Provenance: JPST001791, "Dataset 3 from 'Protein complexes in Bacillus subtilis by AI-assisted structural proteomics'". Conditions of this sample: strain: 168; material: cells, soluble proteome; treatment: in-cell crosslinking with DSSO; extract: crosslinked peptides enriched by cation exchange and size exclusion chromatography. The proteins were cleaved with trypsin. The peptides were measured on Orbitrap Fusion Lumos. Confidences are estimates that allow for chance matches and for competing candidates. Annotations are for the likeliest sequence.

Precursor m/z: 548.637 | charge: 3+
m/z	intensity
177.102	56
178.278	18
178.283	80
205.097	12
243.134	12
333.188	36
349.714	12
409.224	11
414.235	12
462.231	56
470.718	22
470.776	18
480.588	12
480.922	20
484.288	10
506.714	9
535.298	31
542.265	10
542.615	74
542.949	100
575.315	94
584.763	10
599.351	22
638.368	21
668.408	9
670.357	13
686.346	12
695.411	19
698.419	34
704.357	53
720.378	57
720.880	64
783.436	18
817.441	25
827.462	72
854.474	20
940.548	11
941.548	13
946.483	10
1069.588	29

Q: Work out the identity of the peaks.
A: int. EL at 243.134, y3 at 333.188, b6++ at 349.714, y7++ at 409.224, b7++ at 414.235, y4 at 462.231, b8++ at 470.776, b9++ at 535.298, y5 at 575.315, b5 at 599.351, y6-H2O at 686.346, b6 at 698.419, y6 at 704.357, y7 at 817.441, b7 at 827.462, b8 at 940.548, y8 at 946.483, b9 at 1069.588

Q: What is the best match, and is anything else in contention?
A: ERLSLVELELETGR (confidence 0.99)
Likely also present: GFTNQEIADALHLSK/3 at m/z 548.62, with b2 at 205.097, y4 at 484.288, y6 at 668.408, y7 at 783.436, y8 at 854.474